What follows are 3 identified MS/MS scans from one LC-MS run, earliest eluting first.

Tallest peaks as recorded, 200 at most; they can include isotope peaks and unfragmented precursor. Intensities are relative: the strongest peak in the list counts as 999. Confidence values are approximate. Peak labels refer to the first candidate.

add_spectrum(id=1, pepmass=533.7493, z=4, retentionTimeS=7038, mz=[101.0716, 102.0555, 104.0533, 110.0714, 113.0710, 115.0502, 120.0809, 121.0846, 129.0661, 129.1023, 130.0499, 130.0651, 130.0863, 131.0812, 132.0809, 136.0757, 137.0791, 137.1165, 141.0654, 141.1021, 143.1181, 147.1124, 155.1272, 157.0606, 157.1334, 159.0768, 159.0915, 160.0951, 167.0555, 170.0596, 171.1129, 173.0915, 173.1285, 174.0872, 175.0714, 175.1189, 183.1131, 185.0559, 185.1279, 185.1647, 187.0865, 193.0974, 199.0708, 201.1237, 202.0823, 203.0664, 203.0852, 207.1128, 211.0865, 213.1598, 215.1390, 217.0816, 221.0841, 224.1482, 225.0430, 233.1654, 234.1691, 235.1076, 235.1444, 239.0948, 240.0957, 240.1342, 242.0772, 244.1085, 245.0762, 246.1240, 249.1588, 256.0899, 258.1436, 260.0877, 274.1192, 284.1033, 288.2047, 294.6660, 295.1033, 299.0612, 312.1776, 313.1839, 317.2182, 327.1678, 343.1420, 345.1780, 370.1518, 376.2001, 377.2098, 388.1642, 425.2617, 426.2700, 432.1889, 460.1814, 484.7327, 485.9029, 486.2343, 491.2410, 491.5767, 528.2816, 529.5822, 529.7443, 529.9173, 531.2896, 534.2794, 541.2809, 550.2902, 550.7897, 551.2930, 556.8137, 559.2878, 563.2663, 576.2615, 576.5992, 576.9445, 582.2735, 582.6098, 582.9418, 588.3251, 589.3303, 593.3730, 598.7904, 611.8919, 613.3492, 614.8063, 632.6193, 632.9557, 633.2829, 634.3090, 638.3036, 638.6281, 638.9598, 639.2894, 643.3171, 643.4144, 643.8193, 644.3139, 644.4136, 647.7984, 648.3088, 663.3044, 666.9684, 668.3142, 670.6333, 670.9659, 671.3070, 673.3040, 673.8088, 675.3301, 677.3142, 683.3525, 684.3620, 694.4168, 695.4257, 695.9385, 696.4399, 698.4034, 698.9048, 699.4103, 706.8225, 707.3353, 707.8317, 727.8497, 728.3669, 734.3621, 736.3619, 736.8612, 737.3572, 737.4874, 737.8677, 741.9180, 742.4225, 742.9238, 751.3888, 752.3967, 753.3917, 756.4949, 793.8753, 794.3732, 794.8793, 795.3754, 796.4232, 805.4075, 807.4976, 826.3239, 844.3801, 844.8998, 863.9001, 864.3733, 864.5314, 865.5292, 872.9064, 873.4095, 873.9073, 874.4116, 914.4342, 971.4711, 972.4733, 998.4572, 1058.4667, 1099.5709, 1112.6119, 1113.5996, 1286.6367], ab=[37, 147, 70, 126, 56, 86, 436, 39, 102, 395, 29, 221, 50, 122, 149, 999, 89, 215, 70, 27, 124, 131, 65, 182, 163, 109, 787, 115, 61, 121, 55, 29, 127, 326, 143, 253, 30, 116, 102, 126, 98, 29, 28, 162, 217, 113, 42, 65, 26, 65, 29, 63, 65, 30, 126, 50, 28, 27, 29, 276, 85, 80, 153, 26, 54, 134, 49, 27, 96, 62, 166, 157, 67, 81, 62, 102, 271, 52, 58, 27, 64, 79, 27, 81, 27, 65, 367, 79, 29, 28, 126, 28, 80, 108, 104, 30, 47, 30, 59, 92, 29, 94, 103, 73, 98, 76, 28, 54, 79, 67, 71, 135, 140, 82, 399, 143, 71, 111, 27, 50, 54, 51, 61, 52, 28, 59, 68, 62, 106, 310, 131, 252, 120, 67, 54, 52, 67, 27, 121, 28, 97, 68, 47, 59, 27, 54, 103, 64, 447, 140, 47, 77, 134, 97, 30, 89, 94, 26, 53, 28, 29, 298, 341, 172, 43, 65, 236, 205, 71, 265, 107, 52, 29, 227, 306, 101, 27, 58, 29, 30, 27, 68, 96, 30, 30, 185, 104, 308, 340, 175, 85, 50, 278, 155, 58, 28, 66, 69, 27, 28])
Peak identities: 175.1189 y1; 312.1776 y2; 425.2617 y3; 588.3251 y4; 294.6660 y4^2+; 751.3888 y5; 376.2001 y5^2+; 971.4711 y7; 486.2343 y7^2+; 1099.5709 y8; 550.2902 y8^2+; 614.8063 y9^2+; 643.3171 y10^2+; 736.3619 y11^2+; 491.2410 y11^3+; 793.8753 y12^2+; 529.5822 y12^3+; 563.2663 y13^3+; 872.9064 y14^2+; 582.2735 y14^3+; 673.3040 y16^3+; 202.0823 b2; 388.1642 b3; 734.3621 y5-17; 634.3090 y10-18^2+; 727.8497 y11-17^2+; 863.9001 y14-18^2+; 185.0559 b2-17; 370.1518 b3-18; 174.0872 a2; 432.1889 int(SWGT); 460.1814 int(WGTD); 102.0555 imm E; 110.0714 imm H; 136.0757 imm Y; 159.0915 imm W; 137.0791 imm Y 13C; 160.0951 imm W 13C; 203.0852 b2 13C; 313.1839 y2 13C; 491.5767 y11^3+ 13C; 529.9173 y12^3+ 13C; 550.7897 y8^2+ 13C; 551.2930 y8^2+ 13C2; 582.6098 y14^3+ 13C; 582.9418 y14^3+ 13C2; 589.3303 y4 13C; 643.8193 y10^2+ 13C; 736.8612 y11^2+ 13C; 737.3572 y11^2+ 13C2; 752.3967 y5 13C; 794.3732 y12^2+ 13C; 794.8793 y12^2+ 13C2; 795.3754 y12^2+ 13C3; 873.4095 y14^2+ 13C; 873.9073 y14^2+ 13C2; 874.4116 y14^2+ 13C3; 972.4733 y7 13C
First choice: NSWGTDWGEKGYYYLHR
Chance of being right: 99%
Not ruled out: none found
Matched intensity: 45% | Neutral mass: 2130.968 Da

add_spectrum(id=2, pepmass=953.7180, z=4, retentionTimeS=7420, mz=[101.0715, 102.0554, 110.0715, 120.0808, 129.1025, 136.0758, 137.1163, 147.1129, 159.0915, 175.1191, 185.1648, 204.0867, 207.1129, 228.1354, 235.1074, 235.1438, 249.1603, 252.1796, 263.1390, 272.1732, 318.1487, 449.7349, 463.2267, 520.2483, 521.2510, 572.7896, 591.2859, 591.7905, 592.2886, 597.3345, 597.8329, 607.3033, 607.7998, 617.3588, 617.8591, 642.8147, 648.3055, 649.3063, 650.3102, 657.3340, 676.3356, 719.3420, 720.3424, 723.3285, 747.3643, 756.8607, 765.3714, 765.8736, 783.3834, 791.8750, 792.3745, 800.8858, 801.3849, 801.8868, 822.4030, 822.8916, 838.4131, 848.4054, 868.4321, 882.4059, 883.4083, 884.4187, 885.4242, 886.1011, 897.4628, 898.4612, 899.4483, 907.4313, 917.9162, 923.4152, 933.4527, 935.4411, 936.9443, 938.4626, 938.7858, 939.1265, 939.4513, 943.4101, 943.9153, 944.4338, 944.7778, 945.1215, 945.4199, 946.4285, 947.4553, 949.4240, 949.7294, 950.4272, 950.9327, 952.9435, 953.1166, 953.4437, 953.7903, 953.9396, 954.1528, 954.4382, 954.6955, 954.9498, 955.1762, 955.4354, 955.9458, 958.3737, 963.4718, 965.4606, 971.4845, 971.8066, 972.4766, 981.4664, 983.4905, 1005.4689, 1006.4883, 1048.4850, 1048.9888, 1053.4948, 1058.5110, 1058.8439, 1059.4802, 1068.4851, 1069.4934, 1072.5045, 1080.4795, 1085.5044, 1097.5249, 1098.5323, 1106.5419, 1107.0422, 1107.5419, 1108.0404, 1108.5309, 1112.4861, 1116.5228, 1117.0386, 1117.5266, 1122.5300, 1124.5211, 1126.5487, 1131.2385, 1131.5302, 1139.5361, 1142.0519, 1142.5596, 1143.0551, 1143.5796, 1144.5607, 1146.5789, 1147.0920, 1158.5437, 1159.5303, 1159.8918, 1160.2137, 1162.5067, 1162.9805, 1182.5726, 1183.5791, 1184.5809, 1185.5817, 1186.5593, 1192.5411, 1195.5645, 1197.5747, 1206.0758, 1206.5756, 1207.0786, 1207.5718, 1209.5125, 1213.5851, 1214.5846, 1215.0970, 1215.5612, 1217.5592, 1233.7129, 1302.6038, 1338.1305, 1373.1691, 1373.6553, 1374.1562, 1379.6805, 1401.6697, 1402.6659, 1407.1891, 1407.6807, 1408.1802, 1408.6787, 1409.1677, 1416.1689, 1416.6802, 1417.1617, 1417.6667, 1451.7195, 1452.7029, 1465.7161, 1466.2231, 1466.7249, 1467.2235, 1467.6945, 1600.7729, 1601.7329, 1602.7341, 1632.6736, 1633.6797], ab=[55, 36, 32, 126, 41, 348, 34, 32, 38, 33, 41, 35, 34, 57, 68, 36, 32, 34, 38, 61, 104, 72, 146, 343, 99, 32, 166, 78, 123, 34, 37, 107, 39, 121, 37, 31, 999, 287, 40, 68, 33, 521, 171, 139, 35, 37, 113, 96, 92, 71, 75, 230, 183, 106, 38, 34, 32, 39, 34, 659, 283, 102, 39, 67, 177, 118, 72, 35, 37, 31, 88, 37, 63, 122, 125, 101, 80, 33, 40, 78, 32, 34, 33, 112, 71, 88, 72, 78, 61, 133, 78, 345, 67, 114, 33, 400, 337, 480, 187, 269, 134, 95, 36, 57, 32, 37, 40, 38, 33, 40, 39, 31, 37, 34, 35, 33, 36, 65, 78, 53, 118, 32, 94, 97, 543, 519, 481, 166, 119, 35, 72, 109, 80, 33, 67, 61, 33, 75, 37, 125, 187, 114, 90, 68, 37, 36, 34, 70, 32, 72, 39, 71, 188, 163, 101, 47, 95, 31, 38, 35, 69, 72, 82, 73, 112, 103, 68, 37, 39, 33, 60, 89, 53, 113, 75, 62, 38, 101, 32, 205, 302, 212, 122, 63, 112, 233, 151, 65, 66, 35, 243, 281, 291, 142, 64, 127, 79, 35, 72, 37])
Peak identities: 175.1191 y1; 463.2267 y5; 520.2483 y6; 591.2859 y7; 648.3055 y8; 719.3420 y9; 882.4059 y10; 981.4664 y11; 1068.4851 y12; 1139.5361 y13; 1106.5419 y24^2+; 1142.0519 y25^2+; 1206.0758 y26^2+; 1058.5110 y33^3+; 1158.5437 b10; 1215.5612 b11; 1302.6038 b12; 1401.6697 b13; 765.3714 b14^2+; 1600.7729 b15; 800.8858 b15^2+; 1116.5228 b21^2+; 1416.1689 b28^2+; 1465.7161 b29^2+; 963.4718 y11-18; 1122.5300 y13-17; 1097.5249 y24-18^2+; 318.1487 b3-18; 1197.5747 b11-18; 756.8607 b14-17^2+; 791.8750 b15-18^2+; 792.3745 b15-17^2+; 965.4606 b18-18^2+; 1407.1891 b28-18^2+; 207.1129 int(FS-28); 228.1354 int(VQ); 235.1074 int(FS); 235.1438 int(VY-28); 263.1390 int(VY); 101.0715 imm Q; 120.0808 imm F; 136.0758 imm Y; 521.2510 y6 13C; 592.2886 y7 13C; 649.3063 y8 13C; 650.3102 y8 13C2; 720.3424 y9 13C; 765.8736 b14^2+ 13C; 801.3849 b15^2+ 13C; 801.8868 b15^2+ 13C2; 883.4083 y10 13C; 884.4187 y10 13C2; 885.4242 y10 13C3; 1058.8439 y33^3+ 13C; 1069.4934 y12 13C; 1107.0422 y24^2+ 13C; 1107.5419 y24^2+ 13C2; 1108.0404 y24^2+ 13C3; 1142.5596 y25^2+ 13C; 1143.0551 y25^2+ 13C2; 1206.5756 y26^2+ 13C; 1207.0786 y26^2+ 13C2; 1207.5718 y26^2+ 13C3; 1402.6659 b13 13C; 1407.6807 b28-18^2+ 13C; 1408.1802 b28-18^2+ 13C2; 1408.6787 b28-18^2+ 13C3; 1416.6802 b28^2+ 13C; 1466.2231 b29^2+ 13C; 1466.7249 b29^2+ 13C2; 1467.2235 b29^2+ 13C3
First choice: STFSTN[+0.9840]YRSLGSVQAPSYGARPVSSAASVYAGAGGSGSR
Chance of being right: 90%
Not ruled out: none found
Matched intensity: 53% | Neutral mass: 3810.843 Da

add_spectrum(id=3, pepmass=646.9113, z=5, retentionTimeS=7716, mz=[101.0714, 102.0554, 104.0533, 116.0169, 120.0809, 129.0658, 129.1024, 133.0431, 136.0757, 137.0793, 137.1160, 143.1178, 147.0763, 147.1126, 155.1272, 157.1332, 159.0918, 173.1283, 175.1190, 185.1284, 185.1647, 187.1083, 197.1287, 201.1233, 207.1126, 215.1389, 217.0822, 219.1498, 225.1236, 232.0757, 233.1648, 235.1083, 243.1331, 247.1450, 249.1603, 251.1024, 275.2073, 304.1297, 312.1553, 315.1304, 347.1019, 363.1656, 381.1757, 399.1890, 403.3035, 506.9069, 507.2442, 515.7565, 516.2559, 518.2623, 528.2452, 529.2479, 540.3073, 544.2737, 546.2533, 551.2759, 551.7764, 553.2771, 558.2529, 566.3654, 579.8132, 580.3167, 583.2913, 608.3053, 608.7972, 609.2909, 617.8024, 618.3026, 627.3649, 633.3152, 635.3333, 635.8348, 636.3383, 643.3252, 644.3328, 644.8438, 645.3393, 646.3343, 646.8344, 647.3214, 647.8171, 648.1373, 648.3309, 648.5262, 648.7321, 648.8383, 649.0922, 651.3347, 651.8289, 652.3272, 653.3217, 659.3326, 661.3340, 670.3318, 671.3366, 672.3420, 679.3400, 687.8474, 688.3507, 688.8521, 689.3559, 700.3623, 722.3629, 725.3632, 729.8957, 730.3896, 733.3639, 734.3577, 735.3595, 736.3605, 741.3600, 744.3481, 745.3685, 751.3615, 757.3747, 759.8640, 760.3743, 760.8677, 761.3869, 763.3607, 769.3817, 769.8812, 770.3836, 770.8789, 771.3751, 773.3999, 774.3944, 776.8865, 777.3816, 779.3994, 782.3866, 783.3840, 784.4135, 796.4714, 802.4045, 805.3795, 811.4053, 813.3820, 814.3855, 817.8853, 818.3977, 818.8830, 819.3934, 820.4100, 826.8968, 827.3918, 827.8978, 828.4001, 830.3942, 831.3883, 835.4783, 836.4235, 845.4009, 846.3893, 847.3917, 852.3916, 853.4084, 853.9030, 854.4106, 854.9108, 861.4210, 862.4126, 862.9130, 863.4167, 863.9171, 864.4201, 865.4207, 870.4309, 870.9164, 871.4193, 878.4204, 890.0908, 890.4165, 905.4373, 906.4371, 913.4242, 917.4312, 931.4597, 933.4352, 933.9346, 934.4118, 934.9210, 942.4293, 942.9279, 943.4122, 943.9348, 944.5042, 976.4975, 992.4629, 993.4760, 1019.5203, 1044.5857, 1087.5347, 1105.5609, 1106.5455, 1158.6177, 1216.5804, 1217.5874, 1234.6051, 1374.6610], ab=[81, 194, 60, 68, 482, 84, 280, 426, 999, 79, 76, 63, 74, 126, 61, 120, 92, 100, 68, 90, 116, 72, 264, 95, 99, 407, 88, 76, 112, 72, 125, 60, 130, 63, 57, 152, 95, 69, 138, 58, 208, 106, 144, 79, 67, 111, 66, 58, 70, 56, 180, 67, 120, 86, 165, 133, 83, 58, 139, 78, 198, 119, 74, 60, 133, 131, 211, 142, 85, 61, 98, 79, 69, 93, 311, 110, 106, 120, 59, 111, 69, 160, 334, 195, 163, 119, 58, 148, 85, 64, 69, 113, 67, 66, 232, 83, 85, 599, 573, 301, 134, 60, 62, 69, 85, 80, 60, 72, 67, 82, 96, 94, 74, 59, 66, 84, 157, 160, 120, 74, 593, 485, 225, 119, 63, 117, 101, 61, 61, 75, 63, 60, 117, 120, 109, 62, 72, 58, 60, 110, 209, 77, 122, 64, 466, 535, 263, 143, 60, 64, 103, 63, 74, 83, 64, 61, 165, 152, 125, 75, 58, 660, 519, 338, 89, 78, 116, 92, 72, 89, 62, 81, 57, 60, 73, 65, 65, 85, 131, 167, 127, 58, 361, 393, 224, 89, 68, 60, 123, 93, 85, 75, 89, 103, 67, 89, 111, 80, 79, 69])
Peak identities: 147.1126 y1; 275.2073 y2; 403.3035 y3; 566.3654 y4; 796.4714 y6; 1044.5857 y8; 1158.6177 y9; 579.8132 y9^2+; 644.3328 y10^2+; 687.8474 y11^2+; 769.3817 y12^2+; 826.8968 y13^2+; 862.4126 y14^2+; 942.4293 y15^2+; 243.1331 b2; 1105.5609 b10; 553.2771 b10^2+; 1234.6051 b11; 617.8024 b11^2+; 129.1024 y1-18; 635.3333 y10-18^2+; 679.3400 y11-17^2+; 760.3743 y12-18^2+; 760.8677 y12-17^2+; 817.8853 y13-18^2+; 818.3977 y13-17^2+; 853.4084 y14-18^2+; 933.4352 y15-18^2+; 225.1236 b2-18; 312.1553 b3-18; 399.1890 b4-18; 546.2533 b5-18; 659.3326 b6-18; 1087.5347 b10-18; 544.2737 b10-18^2+; 1216.5804 b11-18; 608.7972 b11-18^2+; 609.2909 b11-17^2+; 745.3685 b13-18^2+; 102.0554 a1; 215.1389 a2; 173.1283 int(LS-28); 201.1233 int(LS); 207.1126 int(SF-28); 217.0822 int(SE); 232.0757 int(C[+57.0215]A); 235.1083 int(SF); 251.1024 int(YS); 315.1304 int(GQE); 347.1019 int(C[+57.0215]AD); 363.1656 int(NTF); 101.0714 imm Q; 120.0809 imm F; 133.0431 imm C(cam); 136.0757 imm Y; 137.0793 imm Y 13C; 580.3167 y9^2+ 13C; 618.3026 b11^2+ 13C; 635.8348 y10-18^2+ 13C; 636.3383 y10-18^2+ 13C2; 688.3507 y11^2+ 13C; 688.8521 y11^2+ 13C2; 689.3559 y11^2+ 13C3; 769.8812 y12^2+ 13C; 770.3836 y12^2+ 13C2; 770.8789 y12^2+ 13C3; 827.3918 y13^2+ 13C; 827.8978 y13^2+ 13C2; 828.4001 y13^2+ 13C3; 853.9030 y14-18^2+ 13C; 854.4106 y14-18^2+ 13C2; 854.9108 y14-18^2+ 13C3; 862.9130 y14^2+ 13C; 863.4167 y14^2+ 13C2; 863.9171 y14^2+ 13C3; 933.9346 y15-18^2+ 13C; 942.9279 y15^2+ 13C; 1217.5874 b11-18 13C
First choice: ELSSFIDKGQELC[+57.0215]ADYSENTFTEYKKK
Chance of being right: 99%
Not ruled out: none found
Matched intensity: 59% | Neutral mass: 3229.520 Da

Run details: Origin (species): Homo sapiens. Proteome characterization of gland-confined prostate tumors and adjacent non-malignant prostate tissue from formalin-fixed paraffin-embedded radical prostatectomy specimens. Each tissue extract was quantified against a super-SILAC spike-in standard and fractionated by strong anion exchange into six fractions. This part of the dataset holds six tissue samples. The sample: material: FFPE prostate tissue; extract: whole cell protein extract; method: super-SILAC spike-in, SAX fractionation, Q Exactive. Digestion: trypsin. Fragment ions were generated by HCD.